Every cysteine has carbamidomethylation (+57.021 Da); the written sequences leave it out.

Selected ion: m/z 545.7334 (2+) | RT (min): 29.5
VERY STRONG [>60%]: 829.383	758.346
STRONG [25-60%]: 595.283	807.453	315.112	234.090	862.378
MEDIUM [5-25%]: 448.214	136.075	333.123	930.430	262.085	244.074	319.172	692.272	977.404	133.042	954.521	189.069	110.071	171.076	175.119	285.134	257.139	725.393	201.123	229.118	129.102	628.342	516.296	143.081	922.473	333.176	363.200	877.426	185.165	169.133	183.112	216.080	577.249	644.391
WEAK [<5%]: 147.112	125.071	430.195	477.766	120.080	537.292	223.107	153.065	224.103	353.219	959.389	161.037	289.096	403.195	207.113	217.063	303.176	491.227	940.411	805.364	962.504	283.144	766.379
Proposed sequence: CTAYFEGSR
Match probability: 99%
Modified residues: only the fixed ones
Theoretical neutral mass: 1089.4549 Da
Error: -2.5 ppm
Bond coverage: 7 of 8
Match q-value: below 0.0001
From protein: Prolow-density lipoprotein receptor-related protein 1 (LRP1, Q07954)
Protein positions: 4330-4338
Precursor neutral mass: 1089.452 Da
Order not fixed by the main ion series: G7-S8
Peak identities:
- y1 +R, 175.119
- y3 +GS, 319.172
- y4 +E, 448.214
- y5 +F, 595.283
- y6 +Y, 758.346
- y7 +A, 829.383
- y8 +T, 930.430
- b2 +CT, 262.085
- b3 +A, 333.123
- b2-H2O, 244.074
- b3-H2O, 315.112
- a1, 133.042
- a2, 234.090
- Imm-F, 120.080
- Imm-Y, 136.075

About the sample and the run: Species sampled: Homo sapiens. Conditions of this sample: material: retinal pigment epithelium, organelle-enriched fraction; clinical group: early AMD (Minnesota Grading System stage 2). The peptides come from proteins digested with trypsin. Data acquired on Orbitrap Fusion Lumos.